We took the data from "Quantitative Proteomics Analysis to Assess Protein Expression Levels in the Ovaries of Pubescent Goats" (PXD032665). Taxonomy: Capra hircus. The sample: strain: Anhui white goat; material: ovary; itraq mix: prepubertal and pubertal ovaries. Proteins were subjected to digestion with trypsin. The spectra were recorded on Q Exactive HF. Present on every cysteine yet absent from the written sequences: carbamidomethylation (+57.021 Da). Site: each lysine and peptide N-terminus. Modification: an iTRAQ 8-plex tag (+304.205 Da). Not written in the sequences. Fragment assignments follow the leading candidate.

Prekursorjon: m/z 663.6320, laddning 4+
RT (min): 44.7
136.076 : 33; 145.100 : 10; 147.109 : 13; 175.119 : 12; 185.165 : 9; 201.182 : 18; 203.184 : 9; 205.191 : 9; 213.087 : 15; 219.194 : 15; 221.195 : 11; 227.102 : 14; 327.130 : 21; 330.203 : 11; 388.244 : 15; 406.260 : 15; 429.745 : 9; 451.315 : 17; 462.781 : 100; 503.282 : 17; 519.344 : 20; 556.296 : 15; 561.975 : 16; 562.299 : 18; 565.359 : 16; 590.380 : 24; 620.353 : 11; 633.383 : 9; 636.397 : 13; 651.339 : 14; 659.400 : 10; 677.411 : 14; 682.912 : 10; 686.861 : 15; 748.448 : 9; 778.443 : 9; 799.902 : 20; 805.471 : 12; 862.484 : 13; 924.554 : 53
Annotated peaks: 175.119 (y1); 924.554 (y5); 462.781 (y5++); 633.383 (y8++); 682.912 (y9++); 406.260 (b1); 519.344 (b2); 590.380 (b3); 677.411 (b4); 748.448 (b5); 805.471 (b6); 862.484 (b7); 659.400 (b4-H2O); 213.087 (PD internal); 327.130 (PDN internal); 136.076 (Imm-Y)
Top candidate: TLASAGGPDNVVLLDPGKYR
ID confidence: confident, 99%
Mods: only the fixed ones
Molecular formula: C104[13C]14H195N31[15N]2O35
Bond coverage: 11 of 19
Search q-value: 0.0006
Neutral mass: 2650.499 Da
Residues whose order the peaks leave open: P8-V11, L13-D15, P16-Y19